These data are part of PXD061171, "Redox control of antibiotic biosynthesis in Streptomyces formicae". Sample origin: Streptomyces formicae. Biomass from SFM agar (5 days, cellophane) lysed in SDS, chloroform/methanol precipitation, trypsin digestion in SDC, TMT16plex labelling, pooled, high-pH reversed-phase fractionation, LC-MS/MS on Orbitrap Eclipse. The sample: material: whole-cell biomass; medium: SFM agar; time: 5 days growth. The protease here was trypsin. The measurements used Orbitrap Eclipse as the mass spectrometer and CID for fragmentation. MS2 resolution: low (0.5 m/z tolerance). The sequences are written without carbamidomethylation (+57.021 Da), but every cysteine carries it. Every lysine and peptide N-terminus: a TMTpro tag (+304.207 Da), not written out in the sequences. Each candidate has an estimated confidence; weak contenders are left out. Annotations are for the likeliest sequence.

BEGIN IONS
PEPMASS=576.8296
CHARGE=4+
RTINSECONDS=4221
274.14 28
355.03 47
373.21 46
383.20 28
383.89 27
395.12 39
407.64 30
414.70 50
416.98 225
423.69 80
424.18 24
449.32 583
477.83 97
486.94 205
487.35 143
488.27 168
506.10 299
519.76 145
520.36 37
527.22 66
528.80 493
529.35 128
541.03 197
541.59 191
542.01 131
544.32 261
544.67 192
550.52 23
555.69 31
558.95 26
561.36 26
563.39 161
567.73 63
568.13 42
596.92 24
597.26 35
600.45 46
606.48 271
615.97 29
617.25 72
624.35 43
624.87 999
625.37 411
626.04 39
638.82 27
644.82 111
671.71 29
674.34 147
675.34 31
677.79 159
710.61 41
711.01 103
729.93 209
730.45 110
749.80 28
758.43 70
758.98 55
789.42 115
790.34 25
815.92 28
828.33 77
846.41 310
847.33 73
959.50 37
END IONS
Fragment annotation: 274.14 (y(2)+); 373.21 (y(3)+); 423.69 (y(8)++); 449.32 (b(9)+++); 487.35 (b(10)+++); 488.27 (y(4)+); 506.10 (b(11)+++); 519.76 (y(10)-H2O++); 528.80 (y(10)++); 544.67 (b(12)+++); 563.39 (b(13)+++); 606.48 (b(14)+++); 617.25 (y(5)+); 624.87 (b(8)++); 644.82 (b(15)+++); 674.34 (y(6)+); 675.34 (y(6)+ isotope); 677.79 (b(16)+++); 711.01 (b(17)+++); 729.93 (b(10)++); 758.43 (b(11)++); 789.42 (y(7)+); 790.34 (y(7)+ isotope); 846.41 (y(8)+); 847.33 (y(8)+ isotope); 959.50 (y(9)+)
Candidate sequences:
1. RPLHIVEVPLGDGEDVVR (very strong, 99%)
Modifications: only the fixed ones
Mass error: -1.3 ppm
Bonds covered: 10 of 17
Source protein: Trypsin-co-occurring domain-containing protein (KY5_6429, A0A291QIT7)
Position in protein: 7-24
Neutral mass: 2303.289 Da